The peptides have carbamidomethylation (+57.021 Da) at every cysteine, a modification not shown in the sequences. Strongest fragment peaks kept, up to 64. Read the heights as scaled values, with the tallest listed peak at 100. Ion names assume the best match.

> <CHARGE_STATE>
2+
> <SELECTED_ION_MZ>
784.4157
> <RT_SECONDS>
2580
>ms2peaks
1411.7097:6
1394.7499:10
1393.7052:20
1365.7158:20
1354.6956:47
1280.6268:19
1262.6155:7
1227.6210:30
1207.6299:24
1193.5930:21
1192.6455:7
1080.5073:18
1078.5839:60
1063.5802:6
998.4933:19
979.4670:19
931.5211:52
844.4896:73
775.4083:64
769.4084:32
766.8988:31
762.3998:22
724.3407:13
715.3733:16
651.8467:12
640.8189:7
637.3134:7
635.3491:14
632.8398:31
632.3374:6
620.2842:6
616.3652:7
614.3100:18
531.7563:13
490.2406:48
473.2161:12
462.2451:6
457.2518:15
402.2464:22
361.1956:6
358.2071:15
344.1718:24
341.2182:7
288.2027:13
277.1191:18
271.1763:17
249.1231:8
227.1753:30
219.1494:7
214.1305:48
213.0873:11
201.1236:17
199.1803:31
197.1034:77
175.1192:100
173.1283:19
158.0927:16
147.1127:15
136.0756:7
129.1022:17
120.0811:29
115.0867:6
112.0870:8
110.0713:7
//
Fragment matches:
175.1192: y1
197.1034: b2-NH3
844.4896: y8
775.4083: precursor-H2O++
1078.5839: y10
931.5211: y9
214.1305: b2
490.2406: b4
1354.6956: y12
120.0811: imm(F)
344.1718: b3-NH3
1207.6299: y11
1193.5930: b11
1393.7052: b13
1365.7158: a13
979.4670: b9
173.1283: LS-CO internal
1280.6268: b12
1080.5073: b10
277.1191: FE internal
271.1763: y2-NH3
201.1236: LS internal
158.0927: y1-NH3
358.2071: y3-NH3
457.2518: y9-H2O++
724.3407: b6
288.2027: y2
531.7563: b10-H2O++
473.2161: b4-NH3
249.1231: FE-CO internal
112.0870: imm(R-NH3)
640.8189: b12++
637.3134: b5
1262.6155: b12-H2O
361.1956: b3
620.2842: b5-NH3
462.2451: a4
Sequence: GRFEFSPSATLSLR
Chance of being right: 0.99
Modifications: none
Elemental formula: C70H110N20O21
Calculated mass: 1566.8154 Da
Mass error: +0.9 ppm
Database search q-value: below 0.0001
Taxon: Myxococcus xanthus
Neutral mass: 1566.817 Da
Residues the ladder does not order: G1-R2, P7-A9

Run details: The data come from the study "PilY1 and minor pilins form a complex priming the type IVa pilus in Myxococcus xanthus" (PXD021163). Species of origin: Myxococcus xanthus DK 1622. Experimental condition: strain: DK1622 derivative. Cleaved with trypsin. Spectra were acquired on Q Exactive.